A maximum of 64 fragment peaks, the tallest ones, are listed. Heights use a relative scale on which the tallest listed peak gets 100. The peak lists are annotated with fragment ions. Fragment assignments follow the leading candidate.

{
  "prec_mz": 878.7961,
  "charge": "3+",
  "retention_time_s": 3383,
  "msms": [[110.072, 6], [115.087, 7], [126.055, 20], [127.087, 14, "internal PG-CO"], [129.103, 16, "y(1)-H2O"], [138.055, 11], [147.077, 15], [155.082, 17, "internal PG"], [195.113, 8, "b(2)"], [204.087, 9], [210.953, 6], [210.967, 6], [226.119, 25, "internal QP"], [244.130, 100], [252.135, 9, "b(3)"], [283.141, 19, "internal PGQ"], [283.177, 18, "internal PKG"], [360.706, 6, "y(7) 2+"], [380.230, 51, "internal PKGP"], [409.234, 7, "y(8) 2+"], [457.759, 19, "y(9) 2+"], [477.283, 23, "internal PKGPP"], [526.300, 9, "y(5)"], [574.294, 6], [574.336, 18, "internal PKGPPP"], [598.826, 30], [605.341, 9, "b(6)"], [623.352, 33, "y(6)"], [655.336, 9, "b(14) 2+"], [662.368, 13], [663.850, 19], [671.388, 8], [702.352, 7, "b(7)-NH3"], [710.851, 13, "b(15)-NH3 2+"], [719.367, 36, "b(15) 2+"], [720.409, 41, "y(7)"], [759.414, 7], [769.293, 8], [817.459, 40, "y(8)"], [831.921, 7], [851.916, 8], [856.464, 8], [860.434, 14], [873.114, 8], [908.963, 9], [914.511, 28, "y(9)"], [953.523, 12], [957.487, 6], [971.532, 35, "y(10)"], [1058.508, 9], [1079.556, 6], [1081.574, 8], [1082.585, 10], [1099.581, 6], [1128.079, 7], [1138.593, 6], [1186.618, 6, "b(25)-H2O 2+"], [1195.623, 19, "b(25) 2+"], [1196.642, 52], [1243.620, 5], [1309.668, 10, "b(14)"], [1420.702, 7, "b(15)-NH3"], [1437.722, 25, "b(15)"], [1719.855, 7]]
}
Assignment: PPGQPKNGGQPPPGQPKGPPPPPGQPK at M+1
Match confidence: 0.90
Also possible: none found
Elemental formula: C119H185N35O33 | Calculated mass: 2632.3874 Da | Cleavages seen: 12 of 26 | Neutral mass: 2633.366 Da (M+1 peak)

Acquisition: Material from Homo sapiens was analysed. Recorded for this sample: material: stimulated saliva; extract: LysC and trypsin digest; method: nano-LC C18 reversed phase, Q Exactive HF, top12 DDA HCD. These are HCD spectra.